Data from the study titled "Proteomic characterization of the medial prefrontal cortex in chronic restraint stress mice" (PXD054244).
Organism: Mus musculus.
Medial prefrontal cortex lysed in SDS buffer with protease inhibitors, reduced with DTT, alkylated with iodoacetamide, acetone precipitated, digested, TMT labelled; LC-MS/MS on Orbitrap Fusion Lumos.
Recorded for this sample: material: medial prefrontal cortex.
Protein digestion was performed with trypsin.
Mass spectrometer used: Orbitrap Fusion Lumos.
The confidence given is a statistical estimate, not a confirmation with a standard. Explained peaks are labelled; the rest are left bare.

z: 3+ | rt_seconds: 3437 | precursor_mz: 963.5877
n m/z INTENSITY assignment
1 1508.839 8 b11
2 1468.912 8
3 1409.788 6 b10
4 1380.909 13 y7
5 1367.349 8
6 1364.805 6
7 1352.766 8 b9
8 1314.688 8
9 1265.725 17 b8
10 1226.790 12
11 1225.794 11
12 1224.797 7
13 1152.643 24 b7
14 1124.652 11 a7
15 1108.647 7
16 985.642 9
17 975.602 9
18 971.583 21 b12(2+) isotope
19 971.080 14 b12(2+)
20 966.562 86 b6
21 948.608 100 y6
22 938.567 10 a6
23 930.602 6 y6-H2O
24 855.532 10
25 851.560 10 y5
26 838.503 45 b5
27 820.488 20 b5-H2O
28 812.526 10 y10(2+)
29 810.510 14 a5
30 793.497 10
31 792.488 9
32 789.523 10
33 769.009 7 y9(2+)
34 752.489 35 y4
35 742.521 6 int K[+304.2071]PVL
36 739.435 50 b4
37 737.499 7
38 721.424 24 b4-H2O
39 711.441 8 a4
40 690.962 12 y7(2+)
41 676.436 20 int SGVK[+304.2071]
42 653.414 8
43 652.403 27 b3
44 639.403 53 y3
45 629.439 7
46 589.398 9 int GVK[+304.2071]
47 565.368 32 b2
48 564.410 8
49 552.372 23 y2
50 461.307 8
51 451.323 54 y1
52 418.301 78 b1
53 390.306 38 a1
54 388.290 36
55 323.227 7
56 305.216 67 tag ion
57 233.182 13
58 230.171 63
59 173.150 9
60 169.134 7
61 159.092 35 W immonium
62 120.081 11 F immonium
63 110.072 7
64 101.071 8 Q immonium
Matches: {"[+304.2071]-IFSSVQWLSGVK[+304.2071]PVLSTK[+304.2071]": "99%"}
Monoisotopic mass: 2887.7357 Da | Mass error: +1.9 ppm | Intensity explained: 77% | Backbone bonds with an ion: 17 of 17 | Protein: (E3-independent) E2 ubiquitin-conjugating enzyme UBE2O (Ube2o, Q6ZPJ3) | Position in protein: 267-284 | Species: Mus musculus | Measured neutral mass: 2887.741 Da | Order taken from the database: none